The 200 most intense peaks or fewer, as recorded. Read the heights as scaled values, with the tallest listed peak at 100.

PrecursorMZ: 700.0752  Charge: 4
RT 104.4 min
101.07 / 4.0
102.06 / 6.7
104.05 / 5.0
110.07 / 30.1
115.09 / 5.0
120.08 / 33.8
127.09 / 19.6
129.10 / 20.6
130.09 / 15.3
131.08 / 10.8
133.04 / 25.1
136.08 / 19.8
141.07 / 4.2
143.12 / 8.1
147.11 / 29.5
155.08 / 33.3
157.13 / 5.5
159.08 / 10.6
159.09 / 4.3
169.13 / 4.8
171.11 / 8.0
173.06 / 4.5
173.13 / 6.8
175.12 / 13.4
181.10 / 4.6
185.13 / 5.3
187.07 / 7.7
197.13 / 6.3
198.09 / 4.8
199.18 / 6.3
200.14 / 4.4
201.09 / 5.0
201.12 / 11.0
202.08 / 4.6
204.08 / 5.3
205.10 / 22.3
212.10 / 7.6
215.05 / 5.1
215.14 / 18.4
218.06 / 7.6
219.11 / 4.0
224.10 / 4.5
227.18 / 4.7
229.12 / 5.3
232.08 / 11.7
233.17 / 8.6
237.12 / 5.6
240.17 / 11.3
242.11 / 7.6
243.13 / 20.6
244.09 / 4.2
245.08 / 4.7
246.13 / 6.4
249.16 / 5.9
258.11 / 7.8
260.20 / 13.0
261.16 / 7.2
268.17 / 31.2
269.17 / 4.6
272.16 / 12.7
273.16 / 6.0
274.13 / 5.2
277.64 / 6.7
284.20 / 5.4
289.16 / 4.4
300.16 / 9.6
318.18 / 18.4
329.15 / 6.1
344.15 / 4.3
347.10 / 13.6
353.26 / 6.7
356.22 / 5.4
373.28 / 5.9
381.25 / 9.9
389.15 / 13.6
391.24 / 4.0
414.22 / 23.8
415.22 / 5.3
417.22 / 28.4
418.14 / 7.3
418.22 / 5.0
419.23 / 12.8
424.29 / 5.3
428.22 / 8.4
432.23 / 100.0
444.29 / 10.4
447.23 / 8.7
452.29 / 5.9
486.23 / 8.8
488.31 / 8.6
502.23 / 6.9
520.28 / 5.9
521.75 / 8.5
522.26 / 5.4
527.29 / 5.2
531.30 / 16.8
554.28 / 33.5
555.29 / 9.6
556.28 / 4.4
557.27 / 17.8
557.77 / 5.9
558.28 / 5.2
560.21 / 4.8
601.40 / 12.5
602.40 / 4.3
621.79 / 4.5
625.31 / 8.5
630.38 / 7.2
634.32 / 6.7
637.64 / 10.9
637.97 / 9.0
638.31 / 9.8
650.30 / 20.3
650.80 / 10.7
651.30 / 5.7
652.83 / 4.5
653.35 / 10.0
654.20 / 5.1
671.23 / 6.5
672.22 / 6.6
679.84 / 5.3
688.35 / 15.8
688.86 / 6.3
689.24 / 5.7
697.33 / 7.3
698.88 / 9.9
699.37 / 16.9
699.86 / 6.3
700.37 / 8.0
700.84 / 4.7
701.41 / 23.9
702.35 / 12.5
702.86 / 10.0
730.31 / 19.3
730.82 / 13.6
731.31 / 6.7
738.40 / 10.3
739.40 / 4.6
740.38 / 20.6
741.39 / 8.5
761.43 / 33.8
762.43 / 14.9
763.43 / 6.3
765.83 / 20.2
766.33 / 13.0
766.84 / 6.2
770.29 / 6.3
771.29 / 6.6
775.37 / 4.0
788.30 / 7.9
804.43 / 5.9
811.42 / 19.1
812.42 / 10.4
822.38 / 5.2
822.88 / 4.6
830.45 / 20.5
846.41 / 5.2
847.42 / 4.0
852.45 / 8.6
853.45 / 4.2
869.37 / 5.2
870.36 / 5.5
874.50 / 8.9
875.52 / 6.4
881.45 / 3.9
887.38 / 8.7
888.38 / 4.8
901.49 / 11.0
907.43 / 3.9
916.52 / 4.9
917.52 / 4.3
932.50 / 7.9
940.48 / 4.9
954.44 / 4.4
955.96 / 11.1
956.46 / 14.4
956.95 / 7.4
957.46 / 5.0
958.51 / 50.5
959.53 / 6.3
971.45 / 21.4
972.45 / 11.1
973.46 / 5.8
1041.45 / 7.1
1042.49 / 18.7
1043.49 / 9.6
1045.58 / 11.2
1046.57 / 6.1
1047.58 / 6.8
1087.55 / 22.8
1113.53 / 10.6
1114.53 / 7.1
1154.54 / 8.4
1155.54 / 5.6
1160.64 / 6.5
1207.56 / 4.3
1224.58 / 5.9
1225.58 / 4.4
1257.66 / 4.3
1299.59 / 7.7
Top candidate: SADGNDEVVPGLLAC[Carbamidomethyl]GEAAC[Carbamidomethyl]ASVHGANR
Estimated confidence: secure
Other candidates: none in contention
PTMs: carbamidomethylation on C15 and carbamidomethylation on C20 | Formula: C112H181N37O43S2 | Precursor error: +5.8 ppm | Matched intensity: 37% | Backbone bonds with an ion: 21 of 27 | Protein match: Succinate dehydrogenase [ubiquinone] flavoprotein subunit, mitochondrial (SDH12, Q5A1E8) | Taxon: Candida albicans | Measured neutral mass: 2796.272 Da
Ions assigned:
imm. E	102.06
imm. H	110.07
a2	131.08
imm. C(cam)	133.04
b2-H2O	141.07
b2	159.08
y1	175.12
int. ADG	244.09
int. GEA	258.11
int. PGL	268.17
int. PGL iso1	269.17
y5 2+	277.64
int. GLL	284.20
y2	289.16
int. DEV	344.15
int. C[Carbamidomethyl]GE	347.10
int. PGLL	381.25
y4	417.22
int. AC[Carbamidomethyl]GE	418.14
y4 iso1	418.22
int. PGLLA	452.29
y9 2+	486.23
y10 2+	521.75
y5	554.28
y5 iso1	555.29
y11 2+	557.27
y11 2+ iso1	557.77
y12 2+	621.79
y19 3+	637.64
y19 3+ iso1	637.97
y19 3+ iso2	638.31
y13 2+	650.30
y13 2+ iso1	650.80
y13 2+ iso2	651.30
y6	653.35
b7-H2O	671.23
b7-NH3	672.22
b7	689.24
y14 2+	730.31
y14 2+ iso1	730.82
y7	740.38
y7 iso1	741.39
y15 2+	765.83
y15 2+ iso1	766.33
y15 2+ iso2	766.84
b8-H2O	770.29
b8-NH3	771.29
b8	788.30
y8	811.42
y8 iso1	812.42
y16 2+	822.38
y16 2+ iso1	822.88
b9-H2O	869.37
b9	887.38
b9 iso1	888.38
y18 2+	907.43
y19 2+	955.96
y19 2+ iso1	956.46
y19 2+ iso2	956.95
y19 2+ iso3	957.46
y9	971.45
y9 iso1	972.45
y9 iso2	973.46
b11	1041.45
y10	1042.49
y10 iso1	1043.49
y11	1113.53
y11 iso1	1114.53
b12	1154.54
b12 iso1	1155.54
y13	1299.59

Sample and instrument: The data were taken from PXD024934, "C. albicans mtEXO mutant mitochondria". Taxon: Candida albicans. Cleavage enzyme: trypsin. The peptide ions were fragmented by HCD; the mass spectrometer was LTQ Orbitrap Elite.